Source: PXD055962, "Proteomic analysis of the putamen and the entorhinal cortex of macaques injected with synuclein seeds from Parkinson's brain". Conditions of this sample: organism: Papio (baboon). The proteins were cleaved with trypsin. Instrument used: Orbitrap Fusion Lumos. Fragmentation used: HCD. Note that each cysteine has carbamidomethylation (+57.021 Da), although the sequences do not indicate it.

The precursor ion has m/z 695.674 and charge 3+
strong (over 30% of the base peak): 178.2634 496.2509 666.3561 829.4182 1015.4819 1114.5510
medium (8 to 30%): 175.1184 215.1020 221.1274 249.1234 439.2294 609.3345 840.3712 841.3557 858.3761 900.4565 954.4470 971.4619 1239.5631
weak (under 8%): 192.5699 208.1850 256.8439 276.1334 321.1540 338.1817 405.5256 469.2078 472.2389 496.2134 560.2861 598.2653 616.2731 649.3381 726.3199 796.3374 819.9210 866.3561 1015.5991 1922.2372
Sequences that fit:
1) FTYGFQNIVDAYGIGTYR (99%)
PTMs: none; Elemental formula: C98H137N23O28; Backbone bonds with an ion: 14 of 17; From protein: V-type proton ATPase subunit a (ATP6V0A1, A0A2I3LMH7); Position in protein: 377-394; Order not fixed by the main ion series: F1-T2, Y3-G4, Q6-N7
Peaks accounted for:
- 175.12: y1
- 338.18: y2
- 439.23: y3
- 496.25: y4
- 609.33: y5
- 666.36: y6
- 829.42: y7
- 900.46: y8
- 1015.48: y9
- 1114.55: y10
- 249.12: b2
- 469.21: b4
- 616.27: b5
- 858.38: b7
- 971.46: b8
- 321.15: y2-17
- 598.27: b5-18
- 726.32: b6-18
- 840.37: b7-18
- 841.36: b7-17
- 1239.56: b11-17
- 221.13: a2
- 215.10: int(VD)
- 276.13: int(FQ)